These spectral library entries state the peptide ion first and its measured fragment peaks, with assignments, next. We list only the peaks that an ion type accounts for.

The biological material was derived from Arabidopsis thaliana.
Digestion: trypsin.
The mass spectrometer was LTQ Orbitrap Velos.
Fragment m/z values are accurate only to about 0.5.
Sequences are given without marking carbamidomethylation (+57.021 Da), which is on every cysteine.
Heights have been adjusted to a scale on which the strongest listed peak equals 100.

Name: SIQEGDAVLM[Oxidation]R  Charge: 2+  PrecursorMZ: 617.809
201.17 : 5 (b2)
304.22 : 7 (y2-H2O)
329.12 : 9 (b3)
418.19 : 38 (y3-NH3)
435.27 : 42 (y3)
458.40 : 23 (b4)
508.98 : 57 (y9-H2O²⁺)
517.86 : 100 (y9²⁺)
534.36 : 27 (y4)
701.29 : 25 (b7)
777.47 : 42 (y7)
800.37 : 26 (b8)
906.46 : 41 (y8)
907.50 : 11 (y8+i)
913.51 : 9 (b9)
914.65 : 6 (b9+i)
1034.59 : 16 (y9)
1035.71 : 9 (y9+i)
Assignment confidence: almost certain